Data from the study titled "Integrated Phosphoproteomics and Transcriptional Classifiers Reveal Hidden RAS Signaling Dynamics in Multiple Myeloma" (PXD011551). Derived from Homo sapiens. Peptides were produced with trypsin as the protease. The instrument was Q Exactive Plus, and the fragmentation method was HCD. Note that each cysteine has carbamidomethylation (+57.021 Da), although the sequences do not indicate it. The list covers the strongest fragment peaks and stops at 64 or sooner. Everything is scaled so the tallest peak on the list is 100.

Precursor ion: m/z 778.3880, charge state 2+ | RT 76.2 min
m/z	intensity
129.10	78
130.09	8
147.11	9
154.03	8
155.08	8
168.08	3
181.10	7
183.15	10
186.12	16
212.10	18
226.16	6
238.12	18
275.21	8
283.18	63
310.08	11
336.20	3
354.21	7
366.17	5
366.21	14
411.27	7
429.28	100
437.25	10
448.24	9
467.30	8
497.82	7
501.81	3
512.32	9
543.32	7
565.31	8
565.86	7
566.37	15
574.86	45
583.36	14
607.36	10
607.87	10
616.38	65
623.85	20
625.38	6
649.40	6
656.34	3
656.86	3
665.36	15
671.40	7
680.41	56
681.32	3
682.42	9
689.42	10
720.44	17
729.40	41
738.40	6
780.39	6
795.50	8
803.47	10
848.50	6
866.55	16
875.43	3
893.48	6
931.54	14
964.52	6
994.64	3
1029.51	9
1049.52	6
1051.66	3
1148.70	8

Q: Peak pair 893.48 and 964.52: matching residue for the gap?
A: Between the peaks lies a gap of 71.04, matching alanine (A), for which the residue mass is 71.04.

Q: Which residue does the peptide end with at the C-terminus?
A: Lysine, symbol K.

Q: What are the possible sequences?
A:
  GAT[Phospho]PGKALVAT[Phospho]PGKK (firm, 99%)

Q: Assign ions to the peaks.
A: y1+ at 147.11, y2+ at 275.21, y4+ at 429.28, y6+ at 681.32, y7+ at 780.39, y8+ at 893.48, y9+ at 964.52, y12++ at 623.85, b3+ at 310.08, b9+ at 875.43, y1-H2O+ at 129.10, y1-NH3+ at 130.09, y4-H2O+ at 411.27, y5-H3PO4+ at 512.32, y6-H3PO4+ at 583.36, y7-H3PO4+ at 682.42, y8-H3PO4+ at 795.50, y9-H3PO4+ at 866.55, y10-H3PO4+ at 994.64, y10-H3PO4++ at 497.82, y11-H3PO4+ at 1051.66, y12-H3PO4+ at 1148.70, y12-H3PO4++ at 574.86, y13-H3PO4++ at 665.36, b3-H3PO4+ at 212.10, b5-H3PO4+ at 366.17, b7-H3PO4+ at 565.31, b10-H3PO4+ at 848.50, b11-H3PO4+ at 1029.51, b14-H3PO4++ at 656.34, precursor-H3PO4++ at 729.40, int. PG at 155.08, int. GK at 186.12, int. PGK at 283.18, int. PGKA at 354.21, int. PGKAL at 467.30, int. PGKALV at 566.37

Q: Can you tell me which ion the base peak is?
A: Ion: y4+. m/z: 429.28. Corresponds to the last 4 residues (PGKK), charge 1+.

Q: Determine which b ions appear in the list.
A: b3 and b9.

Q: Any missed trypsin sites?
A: The peptide has 2, after K6 and K14.